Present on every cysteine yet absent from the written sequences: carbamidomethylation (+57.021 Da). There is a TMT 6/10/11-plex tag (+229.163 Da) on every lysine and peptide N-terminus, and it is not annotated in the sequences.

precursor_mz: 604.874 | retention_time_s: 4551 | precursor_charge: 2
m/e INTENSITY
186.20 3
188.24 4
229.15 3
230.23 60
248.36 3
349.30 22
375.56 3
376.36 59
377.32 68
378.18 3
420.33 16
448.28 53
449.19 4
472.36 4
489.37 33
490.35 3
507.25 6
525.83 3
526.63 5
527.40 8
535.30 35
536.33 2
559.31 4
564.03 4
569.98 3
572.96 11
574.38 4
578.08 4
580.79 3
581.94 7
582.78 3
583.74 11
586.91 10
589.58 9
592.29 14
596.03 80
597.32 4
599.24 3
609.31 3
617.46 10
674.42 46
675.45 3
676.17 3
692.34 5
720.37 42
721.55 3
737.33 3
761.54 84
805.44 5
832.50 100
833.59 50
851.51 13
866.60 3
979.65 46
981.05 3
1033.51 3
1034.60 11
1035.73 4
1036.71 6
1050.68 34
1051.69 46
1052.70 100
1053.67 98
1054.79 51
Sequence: FASGQLK
P(correct): 99%
Mods: only the fixed ones | Chemical formula: C50[13C]8H95N11[15N]2O14 | Explained intensity: 56% | Species: Paratrimastix pyriformis
Peak labels:
349.30 → a1
376.36 → y1
377.32 → b1
378.18 → b1 M+1
420.33 → a2
448.28 → b2
449.19 → b2 M+1
472.36 → y2-NH3
489.37 → y2
490.35 → y2 M+1
507.25 → a3
535.30 → b3
536.33 → b3 M+1
574.38 → b4-H2O
592.29 → b4
596.03 → precursor-H2O 2+
617.46 → y3
674.42 → y4
675.45 → y4 M+1
720.37 → b5
721.55 → b5 M+1
761.54 → y5
805.44 → a6
832.50 → y6
833.59 → y6 M+1

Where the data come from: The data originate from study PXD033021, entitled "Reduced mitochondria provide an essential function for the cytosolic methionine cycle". Taxon: Paratrimastix pyriformis. Experimental condition: material: cells; tmt channels: differential centrifugation subcellular fractions (LOPIT). Proteolysis was carried out with trypsin. Instrument: Orbitrap Fusion; fragmentation: CID. Fragment m/z values are accurate only to about 0.5.